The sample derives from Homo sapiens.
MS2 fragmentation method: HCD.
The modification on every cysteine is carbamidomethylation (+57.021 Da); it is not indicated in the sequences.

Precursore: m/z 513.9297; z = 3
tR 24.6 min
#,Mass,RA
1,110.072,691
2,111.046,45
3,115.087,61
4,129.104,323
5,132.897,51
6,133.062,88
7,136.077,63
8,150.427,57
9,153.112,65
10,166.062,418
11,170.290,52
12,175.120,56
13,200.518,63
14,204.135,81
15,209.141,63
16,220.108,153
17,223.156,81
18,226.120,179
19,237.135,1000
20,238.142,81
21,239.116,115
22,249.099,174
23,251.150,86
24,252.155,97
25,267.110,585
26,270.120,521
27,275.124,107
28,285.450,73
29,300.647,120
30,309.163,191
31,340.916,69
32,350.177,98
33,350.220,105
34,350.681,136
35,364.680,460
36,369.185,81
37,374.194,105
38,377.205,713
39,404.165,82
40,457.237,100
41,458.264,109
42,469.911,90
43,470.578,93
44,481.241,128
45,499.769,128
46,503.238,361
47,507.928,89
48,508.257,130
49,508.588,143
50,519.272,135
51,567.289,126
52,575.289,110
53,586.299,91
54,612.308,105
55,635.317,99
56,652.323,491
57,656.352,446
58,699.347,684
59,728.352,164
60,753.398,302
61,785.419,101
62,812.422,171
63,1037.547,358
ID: VHHEPQLSDKVHN
Match probability: 99%
Alternative assignments: none
Calculated monoisotopic mass: 1538.7590 Da
Mass error: +5.4 ppm
Matched intensity: 60%
Cleavages seen: 10 of 12
Precursor neutral mass: 1538.767 Da
Explained peaks:
110.072 → imm. H
133.062 → y1
209.141 → a2
226.120 → int PQ
237.135 → b2
239.116 → int HE-CO
249.099 → int HE-H2O
267.110 → int HE
270.120 → y2
275.124 → int HH
300.647 → b5²⁺
350.177 → y6²⁺
364.680 → b6²⁺
369.185 → y3
374.194 → b3
503.238 → b4
507.928 → parent-H2O³⁺
508.257 → parent-NH3³⁺
508.588 → parent-NH3³⁺ 13C
519.272 → y9²⁺
575.289 → y10-NH3²⁺
586.299 → b10²⁺
612.308 → y5
652.323 → y11²⁺
699.347 → y6
728.352 → b6
812.422 → y7
1037.547 → y9